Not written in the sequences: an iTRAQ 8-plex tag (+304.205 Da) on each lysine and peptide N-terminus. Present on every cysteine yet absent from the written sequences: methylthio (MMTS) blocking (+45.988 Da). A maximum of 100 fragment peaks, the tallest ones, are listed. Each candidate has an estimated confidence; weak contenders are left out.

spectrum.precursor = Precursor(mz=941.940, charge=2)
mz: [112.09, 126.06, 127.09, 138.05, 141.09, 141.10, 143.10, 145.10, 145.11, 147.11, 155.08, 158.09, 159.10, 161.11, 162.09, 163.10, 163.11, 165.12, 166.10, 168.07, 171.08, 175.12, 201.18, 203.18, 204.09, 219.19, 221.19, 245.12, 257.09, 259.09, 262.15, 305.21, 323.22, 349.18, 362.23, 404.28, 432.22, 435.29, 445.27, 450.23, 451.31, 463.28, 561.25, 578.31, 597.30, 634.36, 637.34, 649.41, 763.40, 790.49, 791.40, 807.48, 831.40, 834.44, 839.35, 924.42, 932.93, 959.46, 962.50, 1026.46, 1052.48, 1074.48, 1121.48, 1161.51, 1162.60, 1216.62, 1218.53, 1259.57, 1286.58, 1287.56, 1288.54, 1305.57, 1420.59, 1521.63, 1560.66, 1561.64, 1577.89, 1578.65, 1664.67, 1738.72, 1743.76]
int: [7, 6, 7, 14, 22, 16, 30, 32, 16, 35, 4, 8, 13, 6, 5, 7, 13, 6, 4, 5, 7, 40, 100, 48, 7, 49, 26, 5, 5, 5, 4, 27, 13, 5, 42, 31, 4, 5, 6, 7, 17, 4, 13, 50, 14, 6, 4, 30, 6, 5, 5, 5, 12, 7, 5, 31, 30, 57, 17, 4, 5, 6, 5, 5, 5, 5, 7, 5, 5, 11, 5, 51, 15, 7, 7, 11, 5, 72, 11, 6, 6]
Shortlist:
1. GTDSGSDQSFFTSSR (confidence 99%)
Modifications: only the fixed ones
Monoisotopic mass: 1881.8648 Da
Share of listed intensity explained: 37%
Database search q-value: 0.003
Source protein: GLIPR1-like protein 1 (GLIPR1L1, A0A0V1ECP8)
Protein positions: 119-133
Neutral mass: 1881.865 Da
Cleavage: one end was not made by the enzyme
Peak assignments:
ion	m/z
y8	959.46
y12	1305.57
b3	578.31
b1	362.23
y1	175.12
b7	924.42
p-H2O^2	932.93
tag ion	305.21
y13	1420.59
y5	597.30
y7	831.40
y12-H2O	1287.56
y1-NH3	158.09
y11	1218.53
y14	1521.63
immonium R-NH3	112.09
y4	450.23
b2-H2O	445.27
y9	1074.48
y3	349.18
y2-NH3	245.12
b10	1286.58
y10	1161.51
y12-NH3	1288.54
a2	435.29
b8	1052.48
b2	463.28
y2	262.15
y4-H2O	432.22

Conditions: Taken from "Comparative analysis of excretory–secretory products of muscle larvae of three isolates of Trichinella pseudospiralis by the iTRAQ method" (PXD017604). organism=Trichinella pseudospiralis. Sample conditions: material: excretory-secretory products of muscle larvae; time: muscle larva stage; isolates mixed: USA, Australia, Russia (2 channels each). The proteins were cleaved with trypsin. Mass spectrometer: Q Exactive.